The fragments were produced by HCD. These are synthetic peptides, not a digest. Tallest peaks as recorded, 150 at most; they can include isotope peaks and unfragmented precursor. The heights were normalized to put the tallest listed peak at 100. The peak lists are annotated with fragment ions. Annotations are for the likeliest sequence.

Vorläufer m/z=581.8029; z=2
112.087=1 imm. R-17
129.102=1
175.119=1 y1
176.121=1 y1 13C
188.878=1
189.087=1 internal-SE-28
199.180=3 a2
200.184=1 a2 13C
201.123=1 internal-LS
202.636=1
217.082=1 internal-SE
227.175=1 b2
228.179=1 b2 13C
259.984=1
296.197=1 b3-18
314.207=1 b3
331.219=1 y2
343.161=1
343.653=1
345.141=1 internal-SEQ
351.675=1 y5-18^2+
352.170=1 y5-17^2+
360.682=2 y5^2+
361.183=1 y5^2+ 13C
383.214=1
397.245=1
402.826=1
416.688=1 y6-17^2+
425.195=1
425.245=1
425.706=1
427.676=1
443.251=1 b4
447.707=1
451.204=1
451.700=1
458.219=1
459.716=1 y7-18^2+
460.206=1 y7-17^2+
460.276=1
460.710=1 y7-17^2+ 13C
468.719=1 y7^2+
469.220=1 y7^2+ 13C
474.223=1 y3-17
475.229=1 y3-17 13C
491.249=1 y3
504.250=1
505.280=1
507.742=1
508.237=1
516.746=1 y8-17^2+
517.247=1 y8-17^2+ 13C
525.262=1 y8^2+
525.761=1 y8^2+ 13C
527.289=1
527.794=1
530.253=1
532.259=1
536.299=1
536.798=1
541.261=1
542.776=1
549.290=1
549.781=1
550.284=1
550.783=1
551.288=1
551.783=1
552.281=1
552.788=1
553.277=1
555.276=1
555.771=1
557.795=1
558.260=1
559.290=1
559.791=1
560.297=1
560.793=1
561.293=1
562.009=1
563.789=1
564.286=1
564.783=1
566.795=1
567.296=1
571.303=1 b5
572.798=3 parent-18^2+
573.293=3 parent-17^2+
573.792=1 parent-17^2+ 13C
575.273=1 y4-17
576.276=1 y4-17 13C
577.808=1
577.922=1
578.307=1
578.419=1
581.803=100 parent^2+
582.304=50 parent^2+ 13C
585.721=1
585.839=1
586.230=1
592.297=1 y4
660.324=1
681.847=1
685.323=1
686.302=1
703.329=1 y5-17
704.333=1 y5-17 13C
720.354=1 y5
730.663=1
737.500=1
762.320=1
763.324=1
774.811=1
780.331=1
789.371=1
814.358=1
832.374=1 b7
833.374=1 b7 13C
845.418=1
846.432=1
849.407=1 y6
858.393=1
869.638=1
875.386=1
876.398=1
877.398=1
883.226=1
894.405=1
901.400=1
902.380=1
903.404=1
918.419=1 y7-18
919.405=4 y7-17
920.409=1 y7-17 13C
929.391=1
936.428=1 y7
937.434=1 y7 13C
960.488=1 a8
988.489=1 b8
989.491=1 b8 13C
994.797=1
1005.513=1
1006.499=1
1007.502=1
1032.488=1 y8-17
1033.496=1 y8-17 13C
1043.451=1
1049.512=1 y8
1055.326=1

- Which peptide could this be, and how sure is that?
  LLSEQTC[Carbamidomethyl]RR (almost certain)